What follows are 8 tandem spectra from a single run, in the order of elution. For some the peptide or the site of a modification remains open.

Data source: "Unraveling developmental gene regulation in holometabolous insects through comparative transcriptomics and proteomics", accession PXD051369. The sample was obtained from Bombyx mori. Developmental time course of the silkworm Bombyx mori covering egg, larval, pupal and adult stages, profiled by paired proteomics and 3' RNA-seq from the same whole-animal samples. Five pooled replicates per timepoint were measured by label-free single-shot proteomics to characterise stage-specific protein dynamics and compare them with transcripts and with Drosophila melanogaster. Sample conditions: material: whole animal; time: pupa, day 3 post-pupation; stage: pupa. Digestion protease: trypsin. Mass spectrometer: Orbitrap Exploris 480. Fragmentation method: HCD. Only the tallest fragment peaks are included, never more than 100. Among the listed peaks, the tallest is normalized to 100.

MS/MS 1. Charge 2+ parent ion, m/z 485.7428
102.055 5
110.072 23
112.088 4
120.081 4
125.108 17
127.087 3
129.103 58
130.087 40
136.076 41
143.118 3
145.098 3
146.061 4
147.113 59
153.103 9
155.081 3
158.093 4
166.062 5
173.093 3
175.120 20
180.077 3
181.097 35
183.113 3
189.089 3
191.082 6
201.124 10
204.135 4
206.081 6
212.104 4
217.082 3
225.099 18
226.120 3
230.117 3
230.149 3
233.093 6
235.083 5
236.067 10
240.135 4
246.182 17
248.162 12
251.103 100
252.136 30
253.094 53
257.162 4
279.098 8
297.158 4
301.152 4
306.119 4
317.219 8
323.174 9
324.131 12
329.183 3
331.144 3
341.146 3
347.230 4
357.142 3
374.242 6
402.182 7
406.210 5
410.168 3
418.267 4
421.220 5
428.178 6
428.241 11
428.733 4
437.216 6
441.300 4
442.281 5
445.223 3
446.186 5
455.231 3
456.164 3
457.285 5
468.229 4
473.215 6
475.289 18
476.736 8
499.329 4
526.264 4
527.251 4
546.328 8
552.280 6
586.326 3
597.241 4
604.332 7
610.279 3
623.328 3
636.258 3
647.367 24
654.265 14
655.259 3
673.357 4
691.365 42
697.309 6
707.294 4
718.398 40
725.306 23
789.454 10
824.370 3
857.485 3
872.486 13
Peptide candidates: {"DHAC(+57.02)LGAVK": 0.99}
Mass error: +0.9 ppm
Cleavages seen: 6 of 8
Precursor neutral mass: 969.471 Da
Labelled peaks: 147.113 y1; 129.103 y1-H2O; 253.094 b2; 130.087 y1-NH3; 718.398 y7; 725.306 b7; 110.072 immonium H; 225.099 a2; 246.182 y2; 654.265 b6; 324.131 b3; 317.219 y3; 476.736 parent-H2O++; 402.182 int(AC(+57.02)LG); 697.309 a7; 374.242 y4; 235.083 b2-H2O; 707.294 b7-H2O; 597.241 b5; 306.119 b3-H2O; 824.370 b8; 331.144 int(C(+57.02)LG); 636.258 b6-H2O

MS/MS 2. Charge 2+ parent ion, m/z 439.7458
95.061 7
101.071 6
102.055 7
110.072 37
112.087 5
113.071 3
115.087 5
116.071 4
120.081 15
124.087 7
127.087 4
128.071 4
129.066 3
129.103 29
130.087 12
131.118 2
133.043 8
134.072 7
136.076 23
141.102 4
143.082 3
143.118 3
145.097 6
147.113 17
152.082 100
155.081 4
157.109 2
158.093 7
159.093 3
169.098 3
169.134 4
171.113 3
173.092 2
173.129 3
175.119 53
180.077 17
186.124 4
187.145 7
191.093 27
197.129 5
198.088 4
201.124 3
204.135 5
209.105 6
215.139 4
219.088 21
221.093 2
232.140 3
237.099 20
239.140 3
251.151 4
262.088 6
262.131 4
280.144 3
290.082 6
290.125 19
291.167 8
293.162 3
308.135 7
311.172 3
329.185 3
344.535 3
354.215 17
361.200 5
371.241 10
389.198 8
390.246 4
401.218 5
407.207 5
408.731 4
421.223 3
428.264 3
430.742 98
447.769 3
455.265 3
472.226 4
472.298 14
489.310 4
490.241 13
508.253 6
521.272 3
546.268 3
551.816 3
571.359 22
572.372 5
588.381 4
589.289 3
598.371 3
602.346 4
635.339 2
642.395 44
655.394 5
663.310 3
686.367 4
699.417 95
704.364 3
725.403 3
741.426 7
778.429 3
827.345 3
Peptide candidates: {"(+42.01)-HGAVTPVR": 0.85}
Mass error: +0.1 ppm
Cleavages seen: 6 of 7
Precursor neutral mass: 877.477 Da
Labelled peaks: 152.082 a1; 430.742 parent-H2O++; 699.417 y7; 175.119 y1; 642.395 y6; 110.072 immonium H; 571.359 y5; 219.088 b2-H2O; 237.099 b2; 290.125 b3-H2O; 354.215 y3-NH3; 180.077 b1; 490.241 b5-H2O; 371.241 y3; 389.198 b4-H2O; 308.135 b3; 158.093 y1-NH3; 508.253 b5; 209.105 a2; 101.071 int(GA-CO); 197.129 int(PV); 112.087 immonium R-NH3; 407.207 b4; 169.134 int(PV-CO); 686.367 b7-H2O; 455.265 y4-NH3; 129.066 int(GA); 201.124 int(VT); 143.118 int(AV-CO); 329.185 int(GAVT); 171.113 int(AV); 173.129 int(VT-CO); 280.144 a3; 157.109 y1-H2O

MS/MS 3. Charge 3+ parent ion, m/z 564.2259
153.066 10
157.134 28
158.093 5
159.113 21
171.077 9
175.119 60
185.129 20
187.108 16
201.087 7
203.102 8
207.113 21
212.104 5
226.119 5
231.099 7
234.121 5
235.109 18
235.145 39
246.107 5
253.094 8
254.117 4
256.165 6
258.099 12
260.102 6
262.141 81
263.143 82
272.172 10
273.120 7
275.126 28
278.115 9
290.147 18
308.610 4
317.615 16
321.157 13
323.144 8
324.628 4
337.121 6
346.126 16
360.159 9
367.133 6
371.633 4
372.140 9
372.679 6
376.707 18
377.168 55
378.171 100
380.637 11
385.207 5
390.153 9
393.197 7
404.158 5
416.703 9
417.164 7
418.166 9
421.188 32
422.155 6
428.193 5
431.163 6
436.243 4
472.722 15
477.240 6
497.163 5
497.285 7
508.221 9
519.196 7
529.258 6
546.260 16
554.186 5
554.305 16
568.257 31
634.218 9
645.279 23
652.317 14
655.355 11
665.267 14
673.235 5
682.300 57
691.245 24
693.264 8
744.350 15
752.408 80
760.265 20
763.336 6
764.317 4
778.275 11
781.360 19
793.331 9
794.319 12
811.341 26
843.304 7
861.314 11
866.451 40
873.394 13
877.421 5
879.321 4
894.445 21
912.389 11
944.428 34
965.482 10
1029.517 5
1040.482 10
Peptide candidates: {"HHDEDGSTENFMDR via the M+1 peak": 0.99}
Cleavages seen: 12 of 13
Precursor neutral mass: 1689.656 Da (M+1 peak)
Labelled peaks: 175.119 y1; 682.300 y5; 421.188 y3; 568.257 y4; 275.126 b2; 811.341 y6; 691.245 b6; 760.265 b7-H2O; 290.147 y2; 346.126 b6++; 317.615 b5++; 665.267 y5-NH3; 794.319 y6-NH3; 778.275 b7; 861.314 b8-H2O; 912.389 y7; 380.637 b7-H2O++; 634.218 b5; 793.331 y6-H2O; 372.140 b3-H2O; 390.153 b3; 519.196 b4; 273.120 y2-NH3; 337.121 b6-H2O++; 431.163 b8-H2O++; 260.102 b4++; 158.093 y1-NH3; 673.235 b6-H2O; 404.158 y3-NH3; 497.163 int(HDED); 246.107 int(GST); 879.321 b8; 308.610 b5-H2O++

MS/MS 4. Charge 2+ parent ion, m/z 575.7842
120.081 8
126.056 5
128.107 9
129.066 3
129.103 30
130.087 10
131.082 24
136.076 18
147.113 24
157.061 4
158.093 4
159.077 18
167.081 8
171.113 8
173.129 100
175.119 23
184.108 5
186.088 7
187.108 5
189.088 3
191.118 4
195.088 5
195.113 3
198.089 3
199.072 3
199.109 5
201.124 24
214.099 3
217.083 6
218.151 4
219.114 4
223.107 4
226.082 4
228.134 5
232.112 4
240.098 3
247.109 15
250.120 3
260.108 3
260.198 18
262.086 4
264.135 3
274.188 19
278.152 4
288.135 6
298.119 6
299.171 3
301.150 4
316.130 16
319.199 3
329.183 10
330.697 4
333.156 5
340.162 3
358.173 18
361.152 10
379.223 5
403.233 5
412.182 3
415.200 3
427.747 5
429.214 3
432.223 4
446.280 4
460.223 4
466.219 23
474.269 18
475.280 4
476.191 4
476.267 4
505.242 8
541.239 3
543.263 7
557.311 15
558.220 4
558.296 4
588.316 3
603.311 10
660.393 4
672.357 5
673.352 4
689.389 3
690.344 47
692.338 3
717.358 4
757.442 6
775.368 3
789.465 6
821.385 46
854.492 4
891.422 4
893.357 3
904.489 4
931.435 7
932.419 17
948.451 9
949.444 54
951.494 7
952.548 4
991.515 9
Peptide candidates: {"TVQMSEAEVR via the M+1 peak": 0.99}
Cleavages seen: 8 of 9
Precursor neutral mass: 1149.554 Da (M+1 peak)
Labelled peaks: 173.129 a2; 949.444 y8; 690.344 y6; 821.385 y7; 201.124 b2; 175.119 y1; 466.219 y8-H2O++; 274.188 y2; 474.269 y4; 932.419 y8-NH3; 329.183 b3; 603.311 y5; 931.435 y8-H2O; 217.083 int(SE); 403.233 y3; 228.134 int(VQ); 460.223 b4; 232.112 int(QM-CO); 158.093 y1-NH3; 260.108 int(QM); 189.088 int(SE-CO); 199.072 int(SE-H2O)

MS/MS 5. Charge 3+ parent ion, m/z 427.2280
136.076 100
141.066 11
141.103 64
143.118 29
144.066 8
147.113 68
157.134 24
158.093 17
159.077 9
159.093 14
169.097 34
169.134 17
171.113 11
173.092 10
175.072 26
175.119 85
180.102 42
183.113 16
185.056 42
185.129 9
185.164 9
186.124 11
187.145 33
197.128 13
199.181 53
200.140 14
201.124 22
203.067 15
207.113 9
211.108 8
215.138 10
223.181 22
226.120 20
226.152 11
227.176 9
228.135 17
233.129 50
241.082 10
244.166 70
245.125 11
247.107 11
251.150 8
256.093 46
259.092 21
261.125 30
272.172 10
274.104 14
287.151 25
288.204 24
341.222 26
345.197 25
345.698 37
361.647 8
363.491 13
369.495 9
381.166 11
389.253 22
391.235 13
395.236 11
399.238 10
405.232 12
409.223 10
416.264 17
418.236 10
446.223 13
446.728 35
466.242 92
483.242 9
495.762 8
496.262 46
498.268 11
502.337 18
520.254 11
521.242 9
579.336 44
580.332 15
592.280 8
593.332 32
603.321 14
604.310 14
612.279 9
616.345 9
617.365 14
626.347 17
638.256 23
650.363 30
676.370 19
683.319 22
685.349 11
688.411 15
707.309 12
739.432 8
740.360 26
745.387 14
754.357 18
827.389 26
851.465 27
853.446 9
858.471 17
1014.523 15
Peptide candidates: {"APPYYADLGK(+57.02)K": 0.70}
Precursor neutral mass: 1278.662 Da
Labelled peaks: 136.076 immonium Y; 147.113 y1; 141.103 a2; 169.097 b2; 851.465 y7; 389.253 y3; 502.337 y4; 1014.523 y8; 688.411 y6; 617.365 y5; 592.280 b5

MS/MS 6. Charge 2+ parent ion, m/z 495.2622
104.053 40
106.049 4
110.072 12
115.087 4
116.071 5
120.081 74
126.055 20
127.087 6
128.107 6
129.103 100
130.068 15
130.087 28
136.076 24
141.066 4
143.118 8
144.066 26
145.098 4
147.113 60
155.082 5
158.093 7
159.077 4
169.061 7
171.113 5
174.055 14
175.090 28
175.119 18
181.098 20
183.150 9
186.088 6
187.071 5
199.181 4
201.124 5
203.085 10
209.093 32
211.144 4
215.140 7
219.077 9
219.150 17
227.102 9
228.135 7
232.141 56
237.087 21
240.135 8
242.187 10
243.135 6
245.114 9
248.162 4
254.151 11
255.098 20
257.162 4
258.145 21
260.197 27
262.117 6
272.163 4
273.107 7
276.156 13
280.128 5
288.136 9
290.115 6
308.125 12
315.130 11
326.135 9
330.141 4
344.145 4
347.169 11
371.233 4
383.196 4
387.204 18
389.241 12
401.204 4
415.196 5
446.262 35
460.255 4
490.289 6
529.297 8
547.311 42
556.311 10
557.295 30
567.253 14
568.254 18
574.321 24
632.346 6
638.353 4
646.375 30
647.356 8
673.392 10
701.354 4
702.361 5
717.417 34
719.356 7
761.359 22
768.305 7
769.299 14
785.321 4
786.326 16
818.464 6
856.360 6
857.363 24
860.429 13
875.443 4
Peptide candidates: {"(+42.01)-ETAVGTLEK": 0.90}
Mass error: +2.2 ppm
Cleavages seen: 8 of 8
Protein's organism: Bombyx mori
Precursor neutral mass: 988.510 Da
Labelled peaks: 129.103 y1-H2O; 147.113 y1; 547.311 y5; 717.417 y7; 646.375 y6; 130.087 y1-NH3; 144.066 a1; 258.145 y2-H2O; 255.098 b2-H2O; 276.156 y2; 389.241 y3; 254.151 int(TAV-H2O); 245.114 a2; 326.135 b3-H2O; 529.297 y5-H2O; 228.135 int(AVG); 273.107 b2; 818.464 y8; 490.289 y4; 344.145 b3; 401.204 int(GTLE); 272.163 int(TAV); 371.233 y3-H2O

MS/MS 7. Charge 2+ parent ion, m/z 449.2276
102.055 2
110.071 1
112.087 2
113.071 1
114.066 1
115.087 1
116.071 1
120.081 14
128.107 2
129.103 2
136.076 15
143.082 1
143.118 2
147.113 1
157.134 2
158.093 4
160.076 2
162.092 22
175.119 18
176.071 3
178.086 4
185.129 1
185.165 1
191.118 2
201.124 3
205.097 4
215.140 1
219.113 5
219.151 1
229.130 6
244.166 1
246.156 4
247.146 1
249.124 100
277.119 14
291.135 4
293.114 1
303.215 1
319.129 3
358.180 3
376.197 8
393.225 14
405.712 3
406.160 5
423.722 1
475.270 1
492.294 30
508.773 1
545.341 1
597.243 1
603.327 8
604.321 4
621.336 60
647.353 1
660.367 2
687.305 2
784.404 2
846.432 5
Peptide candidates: {"(+26.02)-SYEVFAR": 0.85}
Mass error: +1.6 ppm
Cleavages seen: 6 of 6
Precursor neutral mass: 896.441 Da
Labelled peaks: 249.124 a2; 621.336 y5; 492.294 y4; 175.119 y1; 136.076 immonium Y; 277.119 b2; 393.225 y3; 120.081 immonium F; 376.197 y3-NH3; 603.327 y5-H2O; 229.130 y2-NH3; 219.113 int(FA); 406.160 b3; 158.093 y1-NH3; 246.156 y2; 191.118 int(FA-CO); 784.404 y6; 112.087 immonium R-NH3; 102.055 immonium E; 247.146 int(VF); 219.151 int(VF-CO); 475.270 y4-NH3; 293.114 int(YE)

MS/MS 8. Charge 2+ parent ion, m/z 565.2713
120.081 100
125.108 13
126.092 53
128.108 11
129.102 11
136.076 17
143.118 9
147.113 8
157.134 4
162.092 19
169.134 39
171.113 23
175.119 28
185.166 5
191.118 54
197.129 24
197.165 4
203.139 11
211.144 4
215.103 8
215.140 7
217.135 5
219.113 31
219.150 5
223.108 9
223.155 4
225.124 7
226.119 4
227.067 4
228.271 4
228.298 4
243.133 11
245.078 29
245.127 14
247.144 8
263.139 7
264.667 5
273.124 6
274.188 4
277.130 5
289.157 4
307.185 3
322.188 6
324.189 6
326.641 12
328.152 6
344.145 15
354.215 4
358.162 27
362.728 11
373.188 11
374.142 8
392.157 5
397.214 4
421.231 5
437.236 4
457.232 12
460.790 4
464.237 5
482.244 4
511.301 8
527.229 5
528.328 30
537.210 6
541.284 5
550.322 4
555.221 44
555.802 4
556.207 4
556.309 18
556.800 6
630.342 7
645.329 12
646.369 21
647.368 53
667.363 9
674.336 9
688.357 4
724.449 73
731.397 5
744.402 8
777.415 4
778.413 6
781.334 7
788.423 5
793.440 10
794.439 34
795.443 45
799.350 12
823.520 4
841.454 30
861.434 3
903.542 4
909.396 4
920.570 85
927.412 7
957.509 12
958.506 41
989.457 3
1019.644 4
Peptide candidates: {"(+42.01)-HPDYPFQLA": 0.50}
Precursor neutral mass: 1128.528 Da
Labelled peaks: 120.081 immonium F; 555.221 b4; 136.076 immonium Y; 799.350 b6; 326.641 b5++; 203.139 y2; 374.142 b3-H2O; 927.412 b7; 781.334 b6-H2O; 537.210 b4-H2O; 277.130 b2; 392.157 b3; 527.229 a4; 909.396 b7-H2O